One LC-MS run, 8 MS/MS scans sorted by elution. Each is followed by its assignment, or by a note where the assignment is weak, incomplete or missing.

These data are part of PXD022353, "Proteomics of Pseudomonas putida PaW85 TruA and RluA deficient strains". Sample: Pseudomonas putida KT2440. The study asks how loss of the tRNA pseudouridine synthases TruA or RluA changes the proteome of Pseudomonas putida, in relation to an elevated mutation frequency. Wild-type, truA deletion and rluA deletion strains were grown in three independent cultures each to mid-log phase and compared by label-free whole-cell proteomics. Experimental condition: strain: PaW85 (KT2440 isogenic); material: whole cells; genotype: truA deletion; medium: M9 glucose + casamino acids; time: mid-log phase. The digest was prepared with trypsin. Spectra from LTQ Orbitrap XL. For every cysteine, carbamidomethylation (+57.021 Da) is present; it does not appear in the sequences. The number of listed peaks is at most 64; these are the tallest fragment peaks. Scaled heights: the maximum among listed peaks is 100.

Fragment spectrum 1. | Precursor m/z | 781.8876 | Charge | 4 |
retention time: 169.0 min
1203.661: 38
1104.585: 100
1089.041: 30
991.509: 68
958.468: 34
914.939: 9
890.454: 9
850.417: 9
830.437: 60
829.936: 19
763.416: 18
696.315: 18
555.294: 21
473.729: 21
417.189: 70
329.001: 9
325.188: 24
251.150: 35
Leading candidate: HLDGICHIYVSQHADLDKAWNVAFNAK as its M+2 isotope - 0.85
Modifications: only the fixed ones
Calculated mass: 3121.5192 Da
Source protein: Gamma-glutamyl phosphate reductase (proA, Q88DL4)
Protein positions: 227-253
Matched peaks: 325.188: y6++ | 763.416: y7+ | 850.417: y15++ | 1089.041: y19++ | 251.150: b2+ | 696.315: b6+ | 417.189: b7++ | 473.729: b8++

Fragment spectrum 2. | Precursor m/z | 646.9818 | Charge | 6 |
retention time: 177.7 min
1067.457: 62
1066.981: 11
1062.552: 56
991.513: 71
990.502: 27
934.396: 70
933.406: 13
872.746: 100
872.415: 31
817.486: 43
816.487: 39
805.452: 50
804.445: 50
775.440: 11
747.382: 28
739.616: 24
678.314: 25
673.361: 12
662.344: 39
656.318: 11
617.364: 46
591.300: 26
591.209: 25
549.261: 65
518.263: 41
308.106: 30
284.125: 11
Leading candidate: FCPEGLTVEVKPGTNILELAHDHHIEMESACGGVK as its M+2 isotope - 0.55; or FCPEGLTVEVKPGTN[+0.9840]ILELAHDHHIEMESACGGVK as its M+1 isotope - 0.05
Deamidation and a 13C precursor both add about 1 Da.
Matched peaks, taking the likeliest candidate: 591.300: y6+ | 678.314: y7+ | 1067.457: y10+ | 1066.981: y19++ | 872.415: y24+++ | 308.106: b2+ | 872.746: y24+++ isotope

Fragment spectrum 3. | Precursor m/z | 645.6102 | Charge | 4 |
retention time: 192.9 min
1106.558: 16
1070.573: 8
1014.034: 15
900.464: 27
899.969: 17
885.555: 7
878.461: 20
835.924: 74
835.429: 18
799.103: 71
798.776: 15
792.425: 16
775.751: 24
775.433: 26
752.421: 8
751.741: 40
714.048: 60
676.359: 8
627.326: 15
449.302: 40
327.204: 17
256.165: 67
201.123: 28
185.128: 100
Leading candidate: ALAAIIDLKGDNEDQN[+0.9840]VGIALLRR - 0.60; or ALAAIIDLKGDN[+0.9840]EDQNVGIALLRR - 0.15; or ALAAIIDLKGDNEDQ[+0.9840]NVGIALLRR - 0.10
Too few site-determining ions to place the modification firmly.
Source protein: Chaperonin GroEL (groEL, Q88N55)
Protein positions: 422-445
Matched peaks, taking the likeliest candidate: 449.302: y8++ | 835.924: y15++ | 899.969: y16++ | 1014.034: y18++ | 676.359: y18+++ | 1070.573: y19++ | 714.048: y19+++ | 751.741: y20+++ | 775.433: y21+++ | 799.103: y22+++ | 185.128: b2+ | 256.165: b3+ | 327.204: b4+ | 900.464: y16++ isotope

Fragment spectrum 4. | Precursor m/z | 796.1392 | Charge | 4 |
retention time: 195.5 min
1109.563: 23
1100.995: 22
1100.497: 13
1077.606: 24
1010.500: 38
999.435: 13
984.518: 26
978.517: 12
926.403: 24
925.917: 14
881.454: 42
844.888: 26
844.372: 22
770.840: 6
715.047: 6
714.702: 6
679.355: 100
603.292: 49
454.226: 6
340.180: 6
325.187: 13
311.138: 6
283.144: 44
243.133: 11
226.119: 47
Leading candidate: FYQASTSEMFGKVQEIPQVETTPFYPR as its M+1 isotope - 0.60
Matched peaks: 679.355: y5+ | 340.180: y5++ | 881.454: y7+ | 1010.500: y8+ | 1109.563: y9+ | 311.138: b2+ | 283.144: a2+ | 226.119: internal PQ | 243.133: internal EI | 325.187: internal PQV | 454.226: internal PQVE

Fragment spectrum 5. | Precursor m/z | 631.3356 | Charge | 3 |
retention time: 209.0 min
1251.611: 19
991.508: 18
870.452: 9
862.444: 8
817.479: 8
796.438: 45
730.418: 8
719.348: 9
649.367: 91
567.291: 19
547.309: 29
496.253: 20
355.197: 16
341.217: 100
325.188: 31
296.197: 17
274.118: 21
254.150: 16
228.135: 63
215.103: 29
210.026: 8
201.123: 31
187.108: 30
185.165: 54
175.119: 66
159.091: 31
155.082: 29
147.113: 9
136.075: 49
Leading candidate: VTLISDSALEDSLAESLK as its M+1 isotope - 0.45; or VTLVSDTALEDSLAESLK as its M+1 isotope - 0.45
More than one sequence is compatible with the scan.
Matched peaks, taking the likeliest candidate: 147.113: y1+ | 547.309: y5+ | 862.444: y8+ | 991.508: y9+ | 496.253: y9++ | 201.123: b2+ | 296.197: b3-H2O+

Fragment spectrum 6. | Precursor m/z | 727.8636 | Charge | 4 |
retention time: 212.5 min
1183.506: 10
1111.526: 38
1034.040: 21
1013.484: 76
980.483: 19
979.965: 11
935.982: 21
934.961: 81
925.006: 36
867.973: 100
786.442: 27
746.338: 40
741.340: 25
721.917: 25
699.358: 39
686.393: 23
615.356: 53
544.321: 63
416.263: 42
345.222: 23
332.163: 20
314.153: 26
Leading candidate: KDSPPTDPSLPFRLYEDFDAAQAGIR as its M+2 isotope - 0.90
Modifications: none
Calculated mass: 2905.4246 Da
Source protein: Paraquat-inducible protein B (PP_0599, Q88Q96)
Protein positions: 257-282
Matched peaks: 345.222: y3+ | 416.263: y4+ | 544.321: y5+ | 615.356: y6+ | 686.393: y7+ | 934.961: y16++ | 741.340: b7+ | 979.965: b17++

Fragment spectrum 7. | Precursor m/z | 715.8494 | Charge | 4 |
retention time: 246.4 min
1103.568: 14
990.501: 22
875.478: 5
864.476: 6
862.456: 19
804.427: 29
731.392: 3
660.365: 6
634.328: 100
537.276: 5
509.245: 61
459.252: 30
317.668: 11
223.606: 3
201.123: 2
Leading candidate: HASNVPQCAAAFEQLMLDAGLPSGAFR as its M+2 isotope - 0.90
Modifications: only the fixed ones
Calculated mass: 2857.3640 Da
Source protein: NAD+-dependent succinate semialdehyde dehydrogenase (sad-I, Q88K05)
Protein positions: 158-184
Matched peaks: 537.276: y5+ | 634.328: y6+ | 317.668: y6++ | 804.427: y8+ | 875.478: y9+ | 990.501: y10+ | 1103.568: y11+ | 509.245: b5+

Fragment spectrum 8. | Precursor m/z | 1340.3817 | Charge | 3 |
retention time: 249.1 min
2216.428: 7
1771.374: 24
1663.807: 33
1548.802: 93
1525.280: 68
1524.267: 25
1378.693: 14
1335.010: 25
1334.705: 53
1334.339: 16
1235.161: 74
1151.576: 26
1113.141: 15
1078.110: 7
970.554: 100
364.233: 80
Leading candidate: LLHIHENIPGVLSEINKVFAEN[+0.9840]GINISGQFLQTNEK as its M+2 isotope - 0.60
Matched peaks: 1151.576: y10+ | 1378.693: y12+ | 1548.802: y14+ | 1663.807: y15+ | 1524.267: y28++ | 364.233: b3+ | 970.554: b8+ | 1113.141: b20++ | 1235.161: b22++